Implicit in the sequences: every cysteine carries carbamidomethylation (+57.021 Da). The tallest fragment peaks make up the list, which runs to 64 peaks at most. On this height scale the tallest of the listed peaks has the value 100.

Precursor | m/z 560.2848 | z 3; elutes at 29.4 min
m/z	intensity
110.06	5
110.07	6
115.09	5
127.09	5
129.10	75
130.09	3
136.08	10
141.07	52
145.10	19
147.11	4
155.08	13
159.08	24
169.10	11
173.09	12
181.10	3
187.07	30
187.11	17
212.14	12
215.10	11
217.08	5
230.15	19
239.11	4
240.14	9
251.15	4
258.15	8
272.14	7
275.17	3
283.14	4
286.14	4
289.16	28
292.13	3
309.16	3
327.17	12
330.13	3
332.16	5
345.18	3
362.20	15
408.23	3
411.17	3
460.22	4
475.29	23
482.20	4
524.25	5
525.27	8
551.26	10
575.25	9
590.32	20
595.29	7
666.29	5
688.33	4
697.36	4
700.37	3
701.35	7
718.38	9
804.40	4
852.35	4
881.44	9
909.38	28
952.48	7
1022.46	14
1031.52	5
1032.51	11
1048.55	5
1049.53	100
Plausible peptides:
* ADVDTKPAYQN(deam)LSQK (99%)
Mods: deamidation on N11 | Formula: C72H115N19O27 | Matched intensity: 66% | Bond coverage: 12 of 14 | Organism: Homo sapiens | Stretches of unproven order: D4-K6
Assigned peaks: 129.10 y1-H2O+; 130.09 y1-NH3+; 136.08 Y immonium; 147.11 y1+; 159.08 a2+; 169.10 internal PA; 173.09 y3-NH3++; 187.07 b2+; 187.11 internal DV-CO; 212.14 internal TK-H2O; 215.10 internal DV; 217.08 internal DT; 230.15 internal TK; 258.15 a3+; 275.17 y2+; 286.14 b3+; 292.13 internal YQ; 330.13 internal DVD; 332.16 internal PAY; 345.18 y3-NH3+; 362.20 y3+; 460.22 internal PAYQ; 475.29 y4+; 525.27 y9++; 575.25 internal PAYQN(deam); 590.32 y5+; 688.33 internal PAYQN(deam)L; 697.36 y12++; 700.37 y6-H2O+; 701.35 y6-NH3+; 718.38 y6+; 804.40 y14++; 881.44 y7+; 952.48 y8+; 1031.52 y9-H2O+; 1032.51 y9-NH3+; 1049.53 y9+

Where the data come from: This one is from Homo sapiens. The protease used was trypsin. Method used for fragmentation: HCD.